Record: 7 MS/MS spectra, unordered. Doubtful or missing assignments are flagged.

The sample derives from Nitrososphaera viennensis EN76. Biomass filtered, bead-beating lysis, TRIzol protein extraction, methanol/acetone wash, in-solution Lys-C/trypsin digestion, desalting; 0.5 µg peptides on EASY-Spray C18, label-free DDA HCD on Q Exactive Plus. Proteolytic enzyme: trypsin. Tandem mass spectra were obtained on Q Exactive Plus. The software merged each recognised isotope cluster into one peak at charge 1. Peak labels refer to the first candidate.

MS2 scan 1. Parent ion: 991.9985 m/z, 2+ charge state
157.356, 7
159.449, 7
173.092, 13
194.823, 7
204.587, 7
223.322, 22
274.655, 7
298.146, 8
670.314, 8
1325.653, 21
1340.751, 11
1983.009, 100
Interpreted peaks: y6 at 670.314; y12 at 1325.653; b2 at 173.092
Candidates, best first:
* TAEEKVETAQLLYDTGSK	0.60
Neutral mass: 1981.982 Da

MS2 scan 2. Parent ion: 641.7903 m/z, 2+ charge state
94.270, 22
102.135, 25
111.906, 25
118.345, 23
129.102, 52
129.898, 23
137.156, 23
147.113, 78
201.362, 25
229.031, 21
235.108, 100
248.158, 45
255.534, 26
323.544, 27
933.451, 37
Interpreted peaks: y1 at 147.113; y2 at 248.158; y8 at 933.451; y1-H2O at 129.102; a2 at 235.108
Candidates, best first:
* DFSPARDDMTK	0.90
Calculated monoisotopic mass: 1281.5660 Da | Bond coverage: 3 of 10 | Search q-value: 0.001 | Species: Nitrososphaera viennensis | Neutral mass: 1281.566 Da

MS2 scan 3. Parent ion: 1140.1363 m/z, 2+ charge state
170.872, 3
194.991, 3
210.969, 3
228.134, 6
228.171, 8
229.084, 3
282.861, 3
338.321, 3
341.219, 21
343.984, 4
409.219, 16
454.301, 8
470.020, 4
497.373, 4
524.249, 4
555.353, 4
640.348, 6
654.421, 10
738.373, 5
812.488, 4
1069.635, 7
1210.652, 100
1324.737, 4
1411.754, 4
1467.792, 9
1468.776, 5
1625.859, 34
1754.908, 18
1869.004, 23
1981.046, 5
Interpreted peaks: y3 at 409.219; y4 at 524.249; y6 at 738.373; y10 at 1210.652; y13 at 1467.792; y15 at 1625.859; y16 at 1754.908; y18 at 1981.046; b2 at 228.171; b6 at 654.421; b8 at 812.488; b11 at 1069.635
Candidates, best first:
* VKALLEGTGSIPVYITLDAYR	0.90
Calculated monoisotopic mass: 2278.2573 Da | Bond coverage: 9 of 20 | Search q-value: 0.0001 | Species: Nitrososphaera viennensis | Neutral mass: 2278.258 Da

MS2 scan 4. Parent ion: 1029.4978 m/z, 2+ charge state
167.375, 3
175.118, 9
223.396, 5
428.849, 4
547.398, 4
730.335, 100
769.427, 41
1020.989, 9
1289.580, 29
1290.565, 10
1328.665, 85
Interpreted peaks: y1 at 175.118; y7 at 769.427; y12 at 1328.665; b6 at 730.335; b11 at 1289.580; precursor-NH3^2 at 1020.989
Candidates, best first:
* IEDRTDPFEADHSSALVR	0.60
Neutral mass: 2056.981 Da

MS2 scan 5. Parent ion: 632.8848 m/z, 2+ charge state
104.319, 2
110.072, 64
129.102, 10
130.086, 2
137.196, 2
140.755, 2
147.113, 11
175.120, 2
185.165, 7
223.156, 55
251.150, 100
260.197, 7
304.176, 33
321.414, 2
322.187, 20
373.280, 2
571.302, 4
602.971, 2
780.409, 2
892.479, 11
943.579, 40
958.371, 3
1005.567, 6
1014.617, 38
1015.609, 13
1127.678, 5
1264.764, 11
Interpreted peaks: y1 at 147.113; y2 at 260.197; y3 at 373.280; y9 at 943.579; y10 at 1014.617; b2 at 251.150; b3 at 322.187; b9 at 892.479; b10 at 1005.567; y1-H2O at 129.102; y1-NH3 at 130.086; b3-H2O at 304.176; a2 at 223.156; precursor at 1264.764; H immonium at 110.072
Candidates, best first:
* HLAPLTTSALLK	0.90
Calculated monoisotopic mass: 1263.7551 Da | Bond coverage: 5 of 11 | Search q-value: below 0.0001 | Species: Nitrososphaera viennensis | Neutral mass: 1263.755 Da

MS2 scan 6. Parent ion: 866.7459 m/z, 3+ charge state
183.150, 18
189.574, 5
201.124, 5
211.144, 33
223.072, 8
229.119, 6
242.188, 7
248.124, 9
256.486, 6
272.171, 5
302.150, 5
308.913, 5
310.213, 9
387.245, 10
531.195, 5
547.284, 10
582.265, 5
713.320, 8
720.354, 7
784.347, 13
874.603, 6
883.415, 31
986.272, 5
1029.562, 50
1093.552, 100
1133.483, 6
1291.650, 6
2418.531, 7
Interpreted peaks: y2 at 272.171; y4 at 582.265; y5 at 713.320; y6 at 784.347; y7 at 883.415; y9 at 1093.552; y9^2 at 547.284; b3 at 302.150; b10 at 1133.483; internal PL-CO at 183.150; internal PL at 211.144; internal VPL at 310.213
Candidates, best first:
* LGMIADKC[Carbamidomethyl]DEWSVPLVAMM[Oxidation]YPR	0.75
* LGMIADKC[Carbamidomethyl]DEWSVPLVAM[Oxidation]MYPR	0.15
Localization is not certain.
Species: Nitrososphaera viennensis | Neutral mass: 2597.216 Da

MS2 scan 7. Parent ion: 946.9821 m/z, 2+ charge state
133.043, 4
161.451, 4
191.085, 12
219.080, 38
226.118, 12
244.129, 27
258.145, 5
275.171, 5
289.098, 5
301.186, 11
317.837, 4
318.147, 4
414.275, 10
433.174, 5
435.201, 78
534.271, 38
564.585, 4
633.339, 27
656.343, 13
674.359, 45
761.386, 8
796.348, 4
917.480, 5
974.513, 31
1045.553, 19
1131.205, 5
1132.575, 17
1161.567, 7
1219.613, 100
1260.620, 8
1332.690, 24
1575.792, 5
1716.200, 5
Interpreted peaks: y2 at 275.171; y3 at 435.201; y4 at 534.271; y5 at 633.339; y8 at 917.480; y9 at 974.513; y10 at 1045.553; y11 at 1132.575; y12 at 1219.613; y13 at 1332.690; y15 at 1575.792; b2 at 219.080; b3 at 318.147; b4 at 433.174; b6 at 674.359; b7 at 761.386; b12 at 1161.567; b13 at 1260.620; y2-NH3 at 258.145; b6-H2O at 656.343; a2 at 191.085; internal DK at 244.129; internal C[Carbamidomethyl]Q at 289.098; C(cam) immonium at 133.043
Candidates, best first:
* SMVDKISSAGANVVVC[Carbamidomethyl]QK	0.99
Calculated monoisotopic mass: 1891.9496 Da | Bond coverage: 14 of 17 | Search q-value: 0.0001 | Species: Nitrososphaera viennensis | Neutral mass: 1891.950 Da